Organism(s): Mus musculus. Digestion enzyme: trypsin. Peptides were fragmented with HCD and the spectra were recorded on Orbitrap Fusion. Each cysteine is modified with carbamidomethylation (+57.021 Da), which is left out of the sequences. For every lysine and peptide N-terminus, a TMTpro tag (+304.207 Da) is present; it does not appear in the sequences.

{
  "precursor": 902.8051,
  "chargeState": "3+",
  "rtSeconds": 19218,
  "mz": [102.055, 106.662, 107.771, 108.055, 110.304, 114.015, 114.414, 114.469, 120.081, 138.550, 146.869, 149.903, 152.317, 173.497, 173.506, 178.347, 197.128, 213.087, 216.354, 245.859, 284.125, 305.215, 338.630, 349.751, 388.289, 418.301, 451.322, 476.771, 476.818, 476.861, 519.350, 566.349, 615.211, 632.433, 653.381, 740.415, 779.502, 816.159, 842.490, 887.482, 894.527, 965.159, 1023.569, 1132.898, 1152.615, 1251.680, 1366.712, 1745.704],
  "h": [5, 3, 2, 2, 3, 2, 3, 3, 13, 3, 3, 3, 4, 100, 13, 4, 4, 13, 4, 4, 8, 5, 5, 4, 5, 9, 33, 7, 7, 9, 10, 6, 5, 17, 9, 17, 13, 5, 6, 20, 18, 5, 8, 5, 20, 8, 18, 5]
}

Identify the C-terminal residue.
Lysine (K).

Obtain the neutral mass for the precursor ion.
The expression (m/z − 1.00728) × 3 evaluates to 2705.393 Da.

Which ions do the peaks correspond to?
y1 +K 451.322, y2 +D 566.349, y3 +S 653.381, y4 +S 740.415, y5 +F 887.482, b1 +L 418.301, b2 +T 519.350, b3 +I 632.433, b4 +F 779.502, b5 +D 894.527, b6 +E 1023.569, b7 +E 1152.615, b8 +V 1251.680, b9 +D 1366.712, internal-DP 213.087, internal-PDA 284.125, immonium E 102.055, immonium F 120.081, whole tag 305.215

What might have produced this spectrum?
LTIFDEEVDPDAGLFSSDK, probability 99%

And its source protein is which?
HCLS1-binding protein 3 (Hs1bp3, Q3TC93), residues 233 to 251.